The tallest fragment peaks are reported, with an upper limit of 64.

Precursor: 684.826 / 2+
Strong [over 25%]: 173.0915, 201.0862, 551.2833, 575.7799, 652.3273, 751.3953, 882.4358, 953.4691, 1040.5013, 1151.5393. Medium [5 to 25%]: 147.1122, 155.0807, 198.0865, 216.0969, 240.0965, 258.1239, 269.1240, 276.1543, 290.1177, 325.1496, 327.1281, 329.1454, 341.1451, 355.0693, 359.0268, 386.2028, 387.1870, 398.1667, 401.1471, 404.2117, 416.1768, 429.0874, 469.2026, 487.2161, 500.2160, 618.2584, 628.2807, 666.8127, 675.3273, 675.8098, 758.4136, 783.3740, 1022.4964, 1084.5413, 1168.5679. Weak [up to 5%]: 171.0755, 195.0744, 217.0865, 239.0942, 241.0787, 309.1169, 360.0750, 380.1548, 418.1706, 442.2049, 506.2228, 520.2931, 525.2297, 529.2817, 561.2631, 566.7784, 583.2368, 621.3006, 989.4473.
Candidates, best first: {"AEQSAMVTFQEK": "high, 99%"}
Mods: none; Explained intensity: 75%; Bond coverage: 10 of 11; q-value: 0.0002; Measured neutral mass: 1367.637 Da; Order not shown by the fragments: A1-E2
Assigned peaks: 147.11 is y1 | 173.09 is a2 | 198.09 is QS-18 internal | 201.09 is b2 | 216.10 is QS internal | 276.15 is y2 | 290.12 is SAM internal | 329.15 is b3 | 386.20 is y3-18 | 387.19 is y3-17 | 398.17 is b4-18 | 404.21 is y3 | 416.18 is b4 | 418.17 is QSAM internal | 469.20 is b5-18 | 487.22 is b5 | 506.22 is TFQE internal | 551.28 is y4 | 575.78 is y10-18^2+ | 618.26 is b6 | 652.33 is y5 | 751.40 is y6 | 882.44 is y7 | 953.47 is y8 | 1022.50 is y9-18 | 1040.50 is y9 | 1151.54 is y10-17 | 1168.57 is y10

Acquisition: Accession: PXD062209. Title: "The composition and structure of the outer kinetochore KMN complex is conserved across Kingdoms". Material from Arabidopsis thaliana was analysed. Recorded for this sample: material: cell suspension culture; extract: GSrhino affinity purification, on-bead digest. The protease here was trypsin. The spectra were recorded on Q Exactive.